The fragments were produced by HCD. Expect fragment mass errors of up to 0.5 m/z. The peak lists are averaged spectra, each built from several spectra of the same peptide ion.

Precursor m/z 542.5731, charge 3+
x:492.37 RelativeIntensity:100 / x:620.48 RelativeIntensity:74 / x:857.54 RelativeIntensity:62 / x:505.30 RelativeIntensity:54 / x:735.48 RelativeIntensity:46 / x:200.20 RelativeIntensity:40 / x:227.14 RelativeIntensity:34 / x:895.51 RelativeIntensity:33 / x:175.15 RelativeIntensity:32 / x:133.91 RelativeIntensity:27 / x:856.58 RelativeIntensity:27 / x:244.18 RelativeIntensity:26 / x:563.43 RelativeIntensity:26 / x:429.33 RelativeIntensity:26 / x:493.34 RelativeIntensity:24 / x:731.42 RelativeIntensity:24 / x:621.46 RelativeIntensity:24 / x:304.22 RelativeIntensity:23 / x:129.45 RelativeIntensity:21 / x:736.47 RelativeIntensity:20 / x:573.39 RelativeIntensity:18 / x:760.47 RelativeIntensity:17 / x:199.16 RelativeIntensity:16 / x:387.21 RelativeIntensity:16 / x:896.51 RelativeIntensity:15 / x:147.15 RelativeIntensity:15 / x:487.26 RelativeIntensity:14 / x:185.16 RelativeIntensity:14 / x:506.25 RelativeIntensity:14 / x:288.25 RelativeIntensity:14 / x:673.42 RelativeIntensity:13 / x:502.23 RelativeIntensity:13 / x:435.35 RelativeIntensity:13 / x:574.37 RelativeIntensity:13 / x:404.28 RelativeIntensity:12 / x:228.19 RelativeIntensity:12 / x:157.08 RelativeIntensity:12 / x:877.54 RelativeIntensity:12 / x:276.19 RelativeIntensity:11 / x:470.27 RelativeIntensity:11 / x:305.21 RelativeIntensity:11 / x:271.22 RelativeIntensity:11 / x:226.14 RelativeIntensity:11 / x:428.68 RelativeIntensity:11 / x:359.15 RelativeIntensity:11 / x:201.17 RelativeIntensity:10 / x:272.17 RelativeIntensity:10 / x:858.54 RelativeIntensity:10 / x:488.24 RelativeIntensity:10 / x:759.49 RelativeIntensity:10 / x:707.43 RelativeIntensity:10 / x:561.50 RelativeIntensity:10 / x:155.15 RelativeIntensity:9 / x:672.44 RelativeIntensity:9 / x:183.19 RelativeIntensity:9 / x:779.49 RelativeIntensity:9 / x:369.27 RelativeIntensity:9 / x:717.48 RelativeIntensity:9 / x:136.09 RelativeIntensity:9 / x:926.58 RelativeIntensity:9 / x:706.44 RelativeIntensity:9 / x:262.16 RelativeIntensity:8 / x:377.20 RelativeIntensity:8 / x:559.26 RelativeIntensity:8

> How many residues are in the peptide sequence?
Residue count: 14.

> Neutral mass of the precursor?
1624.697 Da; that is (m/z − 1.00728) times 3.

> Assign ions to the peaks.
175.15  y1
244.18  b2
271.22  y2-NH3
288.25  y2
435.35  y3
487.26  b4-H2O
492.37  y4
493.34  y4 M+1
505.30  b4
506.25  b4 M+1
561.50  y10^2+
563.43  y5
620.48  y6
621.46  y6 M+1
717.48  b13-H2O^2+ or y7-H2O
731.42  b6
735.48  y7
736.47  y7 M+1
895.51  y8
896.51  y8 M+1

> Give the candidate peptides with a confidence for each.
KDTC[Carbamidomethyl]PEC[Carbamidomethyl]DGAGFIR, probability 0.99